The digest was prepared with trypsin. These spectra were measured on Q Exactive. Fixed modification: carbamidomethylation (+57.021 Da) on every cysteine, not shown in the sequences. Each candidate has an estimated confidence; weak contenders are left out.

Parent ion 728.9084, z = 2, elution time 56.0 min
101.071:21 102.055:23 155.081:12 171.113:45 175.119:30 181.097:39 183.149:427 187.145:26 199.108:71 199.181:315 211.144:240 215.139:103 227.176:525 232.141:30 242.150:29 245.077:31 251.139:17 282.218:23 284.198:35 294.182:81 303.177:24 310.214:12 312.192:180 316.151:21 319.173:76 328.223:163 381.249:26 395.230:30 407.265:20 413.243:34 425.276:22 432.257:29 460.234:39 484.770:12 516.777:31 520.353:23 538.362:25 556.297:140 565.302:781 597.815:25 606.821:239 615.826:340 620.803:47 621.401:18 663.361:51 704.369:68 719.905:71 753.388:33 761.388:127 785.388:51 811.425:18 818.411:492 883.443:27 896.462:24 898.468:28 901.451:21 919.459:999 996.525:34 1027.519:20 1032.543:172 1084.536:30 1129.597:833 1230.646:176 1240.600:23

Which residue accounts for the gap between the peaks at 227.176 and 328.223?
Observed difference: 101.047. Matching residue: threonine (T). Residue mass: 101.048.

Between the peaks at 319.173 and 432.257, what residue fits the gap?
For a gap of 113.084, the match is leucine or isoleucine (L/I), with residue mass 113.084.

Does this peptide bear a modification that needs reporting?
None.

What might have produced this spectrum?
{"ILTPITGGSGQISGR": "99%"}

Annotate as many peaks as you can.
y1 (175.119), y2 (232.141), y3 (319.173), y4 (432.257), y7 (704.369), y8 (761.388), y9 (818.411), y10 (919.459), y10++ (460.234), y11 (1032.543), y11++ (516.777), y12 (1129.597), y12++ (565.302), y13 (1230.646), y13++ (615.826), b2 (227.176), b3 (328.223), b4 (425.276), b5 (538.362), y10-H2O (901.451), y12-H2O++ (556.297), y13-H2O++ (606.821), y14-H2O++ (663.361), b3-H2O (310.214), b4-H2O (407.265), b5-H2O (520.353), b6-H2O (621.401), a2 (199.181), parent-H2O++ (719.905), internal TP-CO (171.113), internal TP-H2O (181.097), internal PI-CO (183.149), internal LT-CO (187.145), internal TP (199.108), internal PI (211.144), internal LT (215.139), internal LTP-H2O (294.182), internal LTP (312.192), internal TPIT (413.243), immonium Q (101.071)
Another precursor seems to contribute: IAGMGEIGVNPDQR (2+, m/z 728.86): b3 (242.150), y2 (303.177), y7 (785.388), y9 (1027.519), y10 (1084.536)